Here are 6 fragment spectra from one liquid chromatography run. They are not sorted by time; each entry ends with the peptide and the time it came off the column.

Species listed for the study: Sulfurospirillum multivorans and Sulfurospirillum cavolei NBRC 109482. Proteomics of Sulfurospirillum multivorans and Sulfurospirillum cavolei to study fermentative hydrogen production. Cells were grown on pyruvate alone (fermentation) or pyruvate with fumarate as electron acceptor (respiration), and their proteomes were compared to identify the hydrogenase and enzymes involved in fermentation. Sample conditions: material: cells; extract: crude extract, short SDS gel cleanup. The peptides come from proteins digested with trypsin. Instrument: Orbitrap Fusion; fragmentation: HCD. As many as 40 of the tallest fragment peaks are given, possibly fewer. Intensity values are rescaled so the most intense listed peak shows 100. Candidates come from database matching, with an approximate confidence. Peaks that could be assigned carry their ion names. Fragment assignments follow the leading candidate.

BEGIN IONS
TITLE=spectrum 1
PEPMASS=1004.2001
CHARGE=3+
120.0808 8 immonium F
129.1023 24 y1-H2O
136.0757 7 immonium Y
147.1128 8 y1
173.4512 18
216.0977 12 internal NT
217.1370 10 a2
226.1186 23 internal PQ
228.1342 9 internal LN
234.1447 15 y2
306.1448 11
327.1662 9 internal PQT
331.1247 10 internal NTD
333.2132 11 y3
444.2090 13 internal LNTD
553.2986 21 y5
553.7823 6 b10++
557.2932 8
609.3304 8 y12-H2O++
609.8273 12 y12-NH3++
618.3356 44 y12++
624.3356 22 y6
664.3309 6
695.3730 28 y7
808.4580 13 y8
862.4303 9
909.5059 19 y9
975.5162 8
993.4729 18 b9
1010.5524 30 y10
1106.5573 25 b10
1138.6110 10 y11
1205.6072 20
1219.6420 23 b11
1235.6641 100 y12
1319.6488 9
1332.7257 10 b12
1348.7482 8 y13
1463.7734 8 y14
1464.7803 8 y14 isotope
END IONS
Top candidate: MIKESFEGALLLNTDLPQTTLAAGYVSK
Confidence: near certain, 99%
tR = 81.6 min

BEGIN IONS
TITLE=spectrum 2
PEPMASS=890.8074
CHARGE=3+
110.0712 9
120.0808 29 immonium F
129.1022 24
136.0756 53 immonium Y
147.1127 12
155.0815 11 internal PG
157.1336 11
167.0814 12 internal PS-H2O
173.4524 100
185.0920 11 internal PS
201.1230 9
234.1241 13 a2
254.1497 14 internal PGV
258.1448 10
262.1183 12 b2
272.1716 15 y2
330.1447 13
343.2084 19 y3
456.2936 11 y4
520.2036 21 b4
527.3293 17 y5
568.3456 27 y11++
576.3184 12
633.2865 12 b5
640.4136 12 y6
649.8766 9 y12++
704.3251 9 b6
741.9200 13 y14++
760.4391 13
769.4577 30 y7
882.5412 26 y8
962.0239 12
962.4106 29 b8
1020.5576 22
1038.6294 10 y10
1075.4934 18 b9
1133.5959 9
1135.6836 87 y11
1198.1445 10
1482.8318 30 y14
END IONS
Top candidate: NFEEIAEEILPSYPGVIELAIAPR
Confidence: near certain, 99%
tR = 103.2 min

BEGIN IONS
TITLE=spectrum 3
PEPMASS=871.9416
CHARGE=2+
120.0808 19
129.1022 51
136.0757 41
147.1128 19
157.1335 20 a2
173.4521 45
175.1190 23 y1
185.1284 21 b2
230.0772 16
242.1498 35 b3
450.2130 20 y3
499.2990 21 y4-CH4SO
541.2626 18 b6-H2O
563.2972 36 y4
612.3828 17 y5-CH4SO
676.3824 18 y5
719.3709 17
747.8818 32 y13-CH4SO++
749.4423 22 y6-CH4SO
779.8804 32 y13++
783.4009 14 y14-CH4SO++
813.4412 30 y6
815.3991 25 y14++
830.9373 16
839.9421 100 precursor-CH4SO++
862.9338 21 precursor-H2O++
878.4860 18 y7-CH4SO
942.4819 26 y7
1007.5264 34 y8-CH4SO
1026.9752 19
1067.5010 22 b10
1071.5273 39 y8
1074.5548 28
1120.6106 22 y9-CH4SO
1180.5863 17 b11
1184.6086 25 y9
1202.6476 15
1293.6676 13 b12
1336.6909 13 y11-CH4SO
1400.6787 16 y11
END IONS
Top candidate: LAGTSEIEEHILQM[Oxidation]R
Confidence: near certain, 99%
tR = 51.3 min

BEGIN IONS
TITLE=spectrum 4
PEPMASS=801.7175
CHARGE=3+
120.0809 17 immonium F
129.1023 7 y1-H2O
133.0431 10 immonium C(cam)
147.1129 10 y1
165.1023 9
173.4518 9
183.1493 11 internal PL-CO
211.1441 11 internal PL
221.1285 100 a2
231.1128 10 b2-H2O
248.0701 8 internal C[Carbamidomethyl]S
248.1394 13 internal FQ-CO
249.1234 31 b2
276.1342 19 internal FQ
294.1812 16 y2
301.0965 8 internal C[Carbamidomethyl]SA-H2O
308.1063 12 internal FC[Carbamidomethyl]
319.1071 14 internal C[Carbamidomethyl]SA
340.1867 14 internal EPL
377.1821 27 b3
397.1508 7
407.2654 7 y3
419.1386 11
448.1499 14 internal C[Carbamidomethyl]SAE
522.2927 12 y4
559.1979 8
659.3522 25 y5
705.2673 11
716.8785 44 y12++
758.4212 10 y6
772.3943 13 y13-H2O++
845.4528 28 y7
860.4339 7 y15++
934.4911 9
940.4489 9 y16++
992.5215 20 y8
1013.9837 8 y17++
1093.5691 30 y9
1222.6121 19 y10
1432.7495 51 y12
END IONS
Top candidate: TFQFC[Carbamidomethyl]SAEPLETFSVHDIFK
Confidence: near certain, 99%
tR = 78.4 min

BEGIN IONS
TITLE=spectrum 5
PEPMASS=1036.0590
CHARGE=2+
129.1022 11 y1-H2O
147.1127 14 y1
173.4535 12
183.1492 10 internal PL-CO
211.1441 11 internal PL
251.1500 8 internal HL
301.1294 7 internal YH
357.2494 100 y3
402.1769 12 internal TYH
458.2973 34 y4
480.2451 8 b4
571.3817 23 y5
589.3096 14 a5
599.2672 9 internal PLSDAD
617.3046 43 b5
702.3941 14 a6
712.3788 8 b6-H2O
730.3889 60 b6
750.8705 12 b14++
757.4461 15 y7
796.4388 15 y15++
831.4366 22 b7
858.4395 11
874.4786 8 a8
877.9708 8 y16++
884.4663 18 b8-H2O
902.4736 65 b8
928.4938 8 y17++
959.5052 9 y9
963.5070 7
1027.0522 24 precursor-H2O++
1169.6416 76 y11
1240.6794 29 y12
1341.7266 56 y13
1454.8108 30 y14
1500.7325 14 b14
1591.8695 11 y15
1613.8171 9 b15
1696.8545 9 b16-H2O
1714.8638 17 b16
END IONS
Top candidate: SKTYHLTAPLSDADITPLK
Confidence: near certain, 99%
tR = 51.7 min

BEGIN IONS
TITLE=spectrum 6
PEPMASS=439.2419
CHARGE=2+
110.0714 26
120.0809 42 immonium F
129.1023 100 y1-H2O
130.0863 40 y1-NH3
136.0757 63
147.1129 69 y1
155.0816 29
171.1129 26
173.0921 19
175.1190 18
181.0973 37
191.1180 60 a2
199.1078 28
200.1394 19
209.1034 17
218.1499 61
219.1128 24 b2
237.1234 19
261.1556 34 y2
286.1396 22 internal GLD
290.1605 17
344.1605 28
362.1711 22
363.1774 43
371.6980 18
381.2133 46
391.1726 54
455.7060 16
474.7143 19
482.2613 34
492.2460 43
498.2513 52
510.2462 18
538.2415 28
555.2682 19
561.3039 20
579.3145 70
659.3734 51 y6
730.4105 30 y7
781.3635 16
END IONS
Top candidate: FAGLDINK
Confidence: near certain, 99%
tR = 40.6 min